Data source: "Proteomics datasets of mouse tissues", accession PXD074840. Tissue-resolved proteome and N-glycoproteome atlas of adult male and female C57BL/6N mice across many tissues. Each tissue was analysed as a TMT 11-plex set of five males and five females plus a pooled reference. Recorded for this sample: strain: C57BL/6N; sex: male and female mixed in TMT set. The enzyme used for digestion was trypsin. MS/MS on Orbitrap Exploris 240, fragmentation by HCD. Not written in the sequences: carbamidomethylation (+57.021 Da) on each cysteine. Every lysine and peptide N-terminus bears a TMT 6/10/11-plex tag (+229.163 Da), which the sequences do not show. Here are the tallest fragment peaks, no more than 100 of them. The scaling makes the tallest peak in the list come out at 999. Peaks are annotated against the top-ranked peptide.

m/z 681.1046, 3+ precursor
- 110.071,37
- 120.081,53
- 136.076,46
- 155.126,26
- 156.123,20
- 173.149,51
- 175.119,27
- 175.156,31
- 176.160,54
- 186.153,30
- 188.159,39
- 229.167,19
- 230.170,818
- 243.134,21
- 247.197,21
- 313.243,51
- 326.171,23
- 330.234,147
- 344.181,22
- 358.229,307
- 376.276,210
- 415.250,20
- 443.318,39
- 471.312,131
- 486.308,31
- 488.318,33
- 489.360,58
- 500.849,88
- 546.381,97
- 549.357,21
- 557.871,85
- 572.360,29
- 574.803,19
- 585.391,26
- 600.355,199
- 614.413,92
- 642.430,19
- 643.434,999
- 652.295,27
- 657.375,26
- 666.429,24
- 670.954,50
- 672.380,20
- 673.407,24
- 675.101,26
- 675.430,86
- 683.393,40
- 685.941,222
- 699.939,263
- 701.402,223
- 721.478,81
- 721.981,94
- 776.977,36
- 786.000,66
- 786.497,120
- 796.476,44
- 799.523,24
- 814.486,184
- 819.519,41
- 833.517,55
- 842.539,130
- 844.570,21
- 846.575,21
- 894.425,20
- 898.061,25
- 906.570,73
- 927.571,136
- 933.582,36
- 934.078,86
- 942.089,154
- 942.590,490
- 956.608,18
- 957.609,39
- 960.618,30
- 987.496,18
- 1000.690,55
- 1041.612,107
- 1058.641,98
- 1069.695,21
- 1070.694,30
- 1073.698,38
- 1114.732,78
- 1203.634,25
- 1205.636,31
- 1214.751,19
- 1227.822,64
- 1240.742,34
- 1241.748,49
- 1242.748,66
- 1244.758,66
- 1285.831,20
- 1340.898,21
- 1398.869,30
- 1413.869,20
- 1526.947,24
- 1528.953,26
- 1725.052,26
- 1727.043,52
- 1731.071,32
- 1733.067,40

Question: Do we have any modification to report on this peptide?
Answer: No, none.

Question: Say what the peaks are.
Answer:
| m/z | ion |
|---|---|
| 230.170 | cleaved tag |
| 243.134 | int. LE |
| 326.171 | int. LET-18 |
| 330.234 | a1 |
| 344.181 | int. LET |
| 358.229 | b1 |
| 376.276 | y1 |
| 443.318 | a2 |
| 471.312 | b2 |
| 489.360 | y2 |
| 500.849 | y5^2+ |
| 546.381 | y3 |
| 549.357 | y6-17^2+ |
| 557.871 | y6^2+ |
| 572.360 | a3 |
| 585.391 | int. LNK |
| 600.355 | b3 |
| 614.413 | y7^2+ |
| 643.434 | y4 |
| 670.954 | y8^2+ |
| 673.407 | a4 |
| 675.101 | precursor-18^3+ |
| 675.430 | precursor-17^3+ |
| 683.393 | b4-18 |
| 699.939 | b8^2+ |
| 701.402 | b4 |
| 721.478 | y9^2+ |
| 721.981 | y9^2+ M+1 |
| 776.977 | b10^2+ |
| 786.000 | y10^2+ |
| 786.497 | a5 |
| 796.476 | b5-18 |
| 814.486 | b5 |
| 833.517 | b11^2+ |
| 842.539 | y11^2+ |
| 927.571 | b6 |
| 1000.690 | y5 |
| 1041.612 | b7 |
| 1114.732 | y6 |
| 1227.822 | y7 |
| 1340.898 | y8 |
| 1398.869 | b8 |

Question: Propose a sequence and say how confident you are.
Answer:
1. QLETILNKPGLK	0.99

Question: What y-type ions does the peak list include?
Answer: y1, y2, y3, y4, y5, y6, y7, y8, y9, y10 and y11.

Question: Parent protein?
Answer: 3-alpha-hydroxysteroid dehydrogenase type 1 (Akr1c14, Q91WT7), residues 172 to 183.

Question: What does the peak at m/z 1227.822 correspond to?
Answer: mz=1227.822; ion=y7; description=the last 7 residues (LNKPGLK), charge 1+